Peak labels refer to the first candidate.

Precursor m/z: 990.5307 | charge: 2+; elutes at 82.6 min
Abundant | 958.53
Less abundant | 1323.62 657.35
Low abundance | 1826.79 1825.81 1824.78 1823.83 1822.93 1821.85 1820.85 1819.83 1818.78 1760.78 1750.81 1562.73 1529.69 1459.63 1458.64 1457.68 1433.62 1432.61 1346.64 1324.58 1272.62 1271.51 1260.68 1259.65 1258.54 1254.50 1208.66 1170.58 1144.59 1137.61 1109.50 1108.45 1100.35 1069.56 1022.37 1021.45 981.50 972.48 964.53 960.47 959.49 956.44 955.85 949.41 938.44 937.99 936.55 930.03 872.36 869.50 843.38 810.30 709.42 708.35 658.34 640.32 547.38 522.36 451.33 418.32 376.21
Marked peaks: 657.35 -> y7, 658.34 -> y7 isotope, 843.38 -> y9, 938.44 -> y10-H2O, 981.50 -> p-H2O++, 1109.50 -> a7, 1137.61 -> b7, 1208.66 -> b8, 1323.62 -> b9, 1324.58 -> b9 isotope
Peptide call: (tmtpro)-AM(ox)TWTLLADGPAGTVR
Confidence: 98%
Alternatives: none close
Mods: a TMTpro tag on the N-terminus and oxidation on M2; Calculated monoisotopic mass: 1979.0471 Da; Backbone bonds with an ion: 3 of 15; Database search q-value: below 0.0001; Precursor neutral mass: 1979.047 Da

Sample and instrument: The sample analysed here came from Streptomyces formicae. The study examines how the formicamycin biosynthetic gene cluster in Streptomyces formicae is regulated by its pathway-specific regulators, including the redox-sensitive MarR-family repressor ForJ. Whole-cell proteomics compared wild type with a forJ deletion mutant grown on solid medium, using TMT16plex multiplexing with high-pH reversed-phase fractionation. Sample details: material: whole-cell biomass; medium: SFM agar; time: 5 days growth. Proteins were subjected to digestion with trypsin. Acquisition details: instrument Orbitrap Eclipse, fragmentation CID. Expect fragment mass errors of up to 0.5 m/z.